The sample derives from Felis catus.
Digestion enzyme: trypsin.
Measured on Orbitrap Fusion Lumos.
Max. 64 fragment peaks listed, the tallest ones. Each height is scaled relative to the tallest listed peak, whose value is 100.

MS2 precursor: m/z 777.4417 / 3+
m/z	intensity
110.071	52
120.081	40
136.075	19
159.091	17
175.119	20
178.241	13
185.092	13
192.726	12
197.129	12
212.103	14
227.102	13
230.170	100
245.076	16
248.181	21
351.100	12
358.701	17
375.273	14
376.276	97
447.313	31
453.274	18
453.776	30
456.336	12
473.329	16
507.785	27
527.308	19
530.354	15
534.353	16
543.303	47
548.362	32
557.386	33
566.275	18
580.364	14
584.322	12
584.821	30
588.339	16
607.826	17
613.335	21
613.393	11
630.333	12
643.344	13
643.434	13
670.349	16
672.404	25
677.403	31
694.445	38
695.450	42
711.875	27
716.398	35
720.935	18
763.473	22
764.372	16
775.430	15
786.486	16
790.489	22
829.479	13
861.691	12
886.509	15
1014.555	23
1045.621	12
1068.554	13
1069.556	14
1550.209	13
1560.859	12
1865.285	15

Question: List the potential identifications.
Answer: [+229.1629]-MVQQLGQAEAAALIETAK[+229.1629]
Confidence in the match: 99%
Alternative assignments: nothing close

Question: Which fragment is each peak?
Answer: whole tag (230.170); y1 (376.276); y2 (447.313); y3-H2O (530.354); y3 (548.362); b3 (588.339); y4 (677.403); b4 (716.398); y5 (790.489); b5 (829.479); b6 (886.509); b7 (1014.555)

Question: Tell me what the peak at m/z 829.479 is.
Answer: The signal at m/z 829.479 is annotated b5: the first 5 residues (MVQQL), charge 1+.

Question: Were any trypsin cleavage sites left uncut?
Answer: The peptide contains none.

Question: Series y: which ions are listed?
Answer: y1, y2, y3, y4 and y5.

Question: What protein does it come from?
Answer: ATP binding cassette subfamily C member 4 (ABCC4, A0ABI7XUL4), residues 1440 to 1457.